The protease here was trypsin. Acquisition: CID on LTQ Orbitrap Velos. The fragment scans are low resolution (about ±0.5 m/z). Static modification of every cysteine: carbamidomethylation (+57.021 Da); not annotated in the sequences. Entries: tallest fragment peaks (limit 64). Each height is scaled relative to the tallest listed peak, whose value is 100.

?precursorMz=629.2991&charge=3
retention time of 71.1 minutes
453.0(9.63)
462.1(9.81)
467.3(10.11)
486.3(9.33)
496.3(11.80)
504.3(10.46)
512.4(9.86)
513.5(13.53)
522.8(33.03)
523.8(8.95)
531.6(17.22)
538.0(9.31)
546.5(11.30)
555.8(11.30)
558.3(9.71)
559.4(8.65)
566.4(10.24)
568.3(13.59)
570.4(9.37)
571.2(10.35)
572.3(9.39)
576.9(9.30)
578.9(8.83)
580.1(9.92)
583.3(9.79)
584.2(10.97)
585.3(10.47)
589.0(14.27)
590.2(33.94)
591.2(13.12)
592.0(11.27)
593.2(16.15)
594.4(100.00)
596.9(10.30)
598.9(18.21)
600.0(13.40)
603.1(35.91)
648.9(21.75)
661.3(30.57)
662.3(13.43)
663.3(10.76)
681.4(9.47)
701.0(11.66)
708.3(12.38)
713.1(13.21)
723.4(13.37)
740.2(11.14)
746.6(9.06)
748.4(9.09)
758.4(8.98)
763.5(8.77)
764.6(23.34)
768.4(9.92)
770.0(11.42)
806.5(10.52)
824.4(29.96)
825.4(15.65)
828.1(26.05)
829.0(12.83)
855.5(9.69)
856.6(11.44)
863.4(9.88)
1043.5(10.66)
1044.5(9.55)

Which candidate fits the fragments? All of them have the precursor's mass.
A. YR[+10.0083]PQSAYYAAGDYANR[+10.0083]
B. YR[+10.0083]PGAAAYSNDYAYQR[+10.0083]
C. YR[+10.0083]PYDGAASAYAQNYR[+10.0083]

Chosen: C (YR[+10.0083]PYDGAASAYAQNYR[+10.0083]).

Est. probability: 0.99
Identified fragments: 590.2 is y4 or b4, 522.8 is b10-H2O++, 661.3 is y5, 824.4 is y6, 648.9 is y12++ or b12++, 825.4 is y6 13C, 662.3 is y5 13C, 496.3 is b9++, 770.0 is b14++ or y14-H2O++, 462.1 is y3